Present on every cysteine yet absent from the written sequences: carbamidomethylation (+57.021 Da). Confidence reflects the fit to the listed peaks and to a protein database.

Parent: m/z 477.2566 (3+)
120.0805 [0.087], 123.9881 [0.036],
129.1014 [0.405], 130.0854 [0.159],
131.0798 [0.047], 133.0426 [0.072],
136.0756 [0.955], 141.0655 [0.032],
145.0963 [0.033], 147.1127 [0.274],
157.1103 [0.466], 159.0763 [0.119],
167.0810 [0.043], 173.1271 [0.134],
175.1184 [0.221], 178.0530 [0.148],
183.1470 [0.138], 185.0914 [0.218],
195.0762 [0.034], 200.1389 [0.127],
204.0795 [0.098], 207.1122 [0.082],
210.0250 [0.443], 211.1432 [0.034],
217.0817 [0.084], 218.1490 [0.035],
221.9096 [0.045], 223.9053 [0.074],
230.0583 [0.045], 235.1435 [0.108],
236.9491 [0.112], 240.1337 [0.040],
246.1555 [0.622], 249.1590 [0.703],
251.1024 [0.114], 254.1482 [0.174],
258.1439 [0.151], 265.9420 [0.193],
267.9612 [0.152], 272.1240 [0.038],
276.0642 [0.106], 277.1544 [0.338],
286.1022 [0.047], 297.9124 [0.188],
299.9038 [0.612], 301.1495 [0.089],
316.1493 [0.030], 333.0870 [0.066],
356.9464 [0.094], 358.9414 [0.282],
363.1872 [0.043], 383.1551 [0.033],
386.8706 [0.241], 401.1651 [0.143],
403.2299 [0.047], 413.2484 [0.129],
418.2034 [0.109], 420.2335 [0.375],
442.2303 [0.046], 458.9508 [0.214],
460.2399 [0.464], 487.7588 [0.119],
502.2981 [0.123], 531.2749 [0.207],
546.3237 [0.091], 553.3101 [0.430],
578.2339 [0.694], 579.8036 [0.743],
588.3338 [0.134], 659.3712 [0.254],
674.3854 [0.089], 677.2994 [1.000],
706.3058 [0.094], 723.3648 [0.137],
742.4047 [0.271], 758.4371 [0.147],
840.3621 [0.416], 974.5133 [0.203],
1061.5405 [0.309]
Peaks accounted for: y1 at 147.1127; y3 at 363.1872; y4 at 460.2399; y5 at 588.3338; y6 at 659.3712; y7 at 758.4371; y9 at 974.5133; y9^2 at 487.7588; y10 at 1061.5405; y10^2 at 531.2749; y11^2 at 579.8036; y11^3 at 386.8706; b2 at 159.0763; y1-H2O at 129.1014; y1-NH3 at 130.0854; y2-H2O at 258.1439; y4-H2O at 442.2303; b2-H2O at 141.0655; b3-H2O at 254.1482; a2 at 131.0798; PSS internal at 272.1240; SEV internal at 316.1493; PSSE internal at 401.1651
Top candidate: ASLPSSEVAKPSEK [almost certain]
Formula: C61H104N16O23
Precursor mass error: +1.4 ppm
Bonds covered: 10 of 13
Measured neutral mass: 1428.748 Da
Order not fixed by the main ion series: A1-S2, S6-E7, S12-E13

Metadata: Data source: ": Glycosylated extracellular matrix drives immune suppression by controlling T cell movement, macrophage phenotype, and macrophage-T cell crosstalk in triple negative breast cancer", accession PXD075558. Taxonomy: Homo sapiens. For digestion, trypsin was used. Data were collected on Q Exactive.